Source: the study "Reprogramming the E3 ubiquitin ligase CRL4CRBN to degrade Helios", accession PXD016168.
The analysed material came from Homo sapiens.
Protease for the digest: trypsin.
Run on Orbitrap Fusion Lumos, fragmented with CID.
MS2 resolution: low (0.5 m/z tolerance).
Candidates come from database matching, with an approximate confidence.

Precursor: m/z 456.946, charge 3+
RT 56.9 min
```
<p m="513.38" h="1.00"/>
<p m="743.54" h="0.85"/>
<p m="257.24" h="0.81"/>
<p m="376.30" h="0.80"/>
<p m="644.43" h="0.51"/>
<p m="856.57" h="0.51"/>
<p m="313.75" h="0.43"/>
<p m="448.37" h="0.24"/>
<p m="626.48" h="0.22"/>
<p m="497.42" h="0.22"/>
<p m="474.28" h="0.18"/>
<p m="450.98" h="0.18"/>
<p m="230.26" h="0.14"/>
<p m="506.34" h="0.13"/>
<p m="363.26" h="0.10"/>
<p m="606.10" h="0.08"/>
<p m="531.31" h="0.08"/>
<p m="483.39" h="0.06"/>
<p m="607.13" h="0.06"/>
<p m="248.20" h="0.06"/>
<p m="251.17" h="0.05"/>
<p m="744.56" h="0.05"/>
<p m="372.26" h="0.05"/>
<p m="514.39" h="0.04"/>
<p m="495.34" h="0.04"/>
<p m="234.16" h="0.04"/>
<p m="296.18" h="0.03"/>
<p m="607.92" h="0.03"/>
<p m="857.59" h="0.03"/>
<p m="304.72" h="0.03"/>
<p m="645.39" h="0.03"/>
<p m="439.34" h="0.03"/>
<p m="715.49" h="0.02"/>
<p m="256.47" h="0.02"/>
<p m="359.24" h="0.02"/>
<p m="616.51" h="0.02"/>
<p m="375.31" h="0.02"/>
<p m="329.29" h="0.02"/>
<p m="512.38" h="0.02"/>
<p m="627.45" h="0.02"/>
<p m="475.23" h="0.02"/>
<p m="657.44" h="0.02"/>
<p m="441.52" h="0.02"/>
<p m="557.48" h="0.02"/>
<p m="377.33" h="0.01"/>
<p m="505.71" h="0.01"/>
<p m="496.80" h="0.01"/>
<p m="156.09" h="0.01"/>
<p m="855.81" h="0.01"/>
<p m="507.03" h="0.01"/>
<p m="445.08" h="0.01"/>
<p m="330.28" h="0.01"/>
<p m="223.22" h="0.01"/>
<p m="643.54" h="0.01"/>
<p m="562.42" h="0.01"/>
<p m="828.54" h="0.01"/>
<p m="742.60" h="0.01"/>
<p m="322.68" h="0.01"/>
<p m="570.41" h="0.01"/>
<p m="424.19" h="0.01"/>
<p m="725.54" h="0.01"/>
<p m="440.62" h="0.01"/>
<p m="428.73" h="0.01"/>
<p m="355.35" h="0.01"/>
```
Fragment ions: 376.30 -> y1+, 513.38 -> y2+, 257.24 -> y2++, 626.48 -> y3+, 448.37 -> y6++, 359.24 -> b1+, 474.28 -> b2+, 531.31 -> b3+, 644.43 -> b4+, 743.54 -> b5+, 372.26 -> b5++, 856.57 -> b6+, 497.42 -> b7++, 495.34 -> y2-H2O+, 313.75 -> b4-H2O++ or y3++, 363.26 -> y4++ or b5-H2O++, 450.98 -> parent-H2O+++, 377.33 -> y1+ M+1, 475.23 -> b2+ M+1, 514.39 -> y2+ M+1, 627.45 -> y3+ M+1, 645.39 -> b4+ M+1, 744.56 -> b5+ M+1, 857.59 -> b6+ M+1
Match: [TMT6plex]-EDGLVLHK[TMT6plex]
Confidence: 99%
PTMs: a TMT 6/10/11-plex tag on the N-terminus and a TMT 6/10/11-plex tag on K8 | Chemical formula: C56[13C]8H107N13[15N]2O17 | Calculated mass: 1367.8178 Da | Backbone bonds with an ion: 7 of 7 | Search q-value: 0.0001 | Observed mass: 1367.816 Da | Residues whose order the peaks leave open: none